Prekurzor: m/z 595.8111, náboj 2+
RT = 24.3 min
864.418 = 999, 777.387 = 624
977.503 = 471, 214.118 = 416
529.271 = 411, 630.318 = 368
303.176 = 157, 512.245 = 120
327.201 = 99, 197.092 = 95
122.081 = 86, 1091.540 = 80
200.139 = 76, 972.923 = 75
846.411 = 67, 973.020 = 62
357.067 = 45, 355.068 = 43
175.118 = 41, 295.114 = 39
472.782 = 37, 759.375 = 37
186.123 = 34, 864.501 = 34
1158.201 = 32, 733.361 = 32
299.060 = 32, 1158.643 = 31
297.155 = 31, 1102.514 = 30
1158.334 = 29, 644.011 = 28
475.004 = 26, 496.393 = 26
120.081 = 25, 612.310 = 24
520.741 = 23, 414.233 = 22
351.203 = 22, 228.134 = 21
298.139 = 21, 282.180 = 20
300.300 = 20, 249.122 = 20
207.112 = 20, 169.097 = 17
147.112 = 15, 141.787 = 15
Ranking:
1. VNLSFTPEQR - 99%
Modifications: none; Chemical formula: C52H83N15O17; Backbone bonds with an ion: 8 of 9; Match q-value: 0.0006
Fragment matches:
* 864.418 = y7
* 777.387 = y6
* 977.503 = y8
* 214.118 = b2
* 529.271 = y4
* 630.318 = y5
* 303.176 = y2
* 512.245 = y4-NH3
* 327.201 = b3
* 197.092 = b2-NH3
* 1091.540 = y9
* 200.139 = NL-CO internal
* 846.411 = y7-H2O
* 175.118 = y1
* 759.375 = y6-H2O
* 186.123 = a2
* 120.081 = immonium F
* 612.310 = y5-H2O
* 414.233 = b4
* 228.134 = NL internal
* 249.122 = FT internal

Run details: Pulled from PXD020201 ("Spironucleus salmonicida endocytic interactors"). The origin of the sample is Spironucleus salmonicida. Experimental condition: extract: native anti-HA co-immunoprecipitation eluate. Digestion of the proteins employed trypsin. Measured on Orbitrap Fusion Lumos.